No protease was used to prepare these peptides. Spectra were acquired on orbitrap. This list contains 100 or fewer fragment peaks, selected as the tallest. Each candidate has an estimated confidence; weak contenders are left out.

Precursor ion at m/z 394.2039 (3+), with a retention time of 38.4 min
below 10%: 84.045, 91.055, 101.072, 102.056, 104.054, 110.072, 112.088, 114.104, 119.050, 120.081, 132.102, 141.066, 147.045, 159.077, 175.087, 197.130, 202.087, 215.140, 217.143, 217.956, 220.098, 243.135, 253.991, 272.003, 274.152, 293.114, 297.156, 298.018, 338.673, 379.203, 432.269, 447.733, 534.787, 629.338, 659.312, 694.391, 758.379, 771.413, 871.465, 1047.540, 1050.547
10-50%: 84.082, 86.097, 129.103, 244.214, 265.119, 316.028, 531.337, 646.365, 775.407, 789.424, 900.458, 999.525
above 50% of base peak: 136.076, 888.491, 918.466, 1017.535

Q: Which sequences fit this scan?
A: YEIEDRTRV
Confidence in the match: 99%

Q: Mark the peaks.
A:
imm. Y: 136.08
y8: 1017.54
y7: 888.49
y8-H2O: 999.53
imm. L/I: 86.10
y5: 646.37
a2: 265.12
y4: 531.34
y6: 775.41
y6-NH3: 758.38
imm. E: 102.06
EI-CO internal: 215.14
y5-NH3: 629.34
b2: 293.11
imm. E-H2O: 84.05
EI internal: 243.14
y6-H2O^2: 379.20
y7-NH3: 871.47
imm. R-NH3: 112.09

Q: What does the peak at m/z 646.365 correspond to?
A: Ion: y5. m/z: 646.365. Corresponds to the last 5 residues (DRTRV), charge 1+.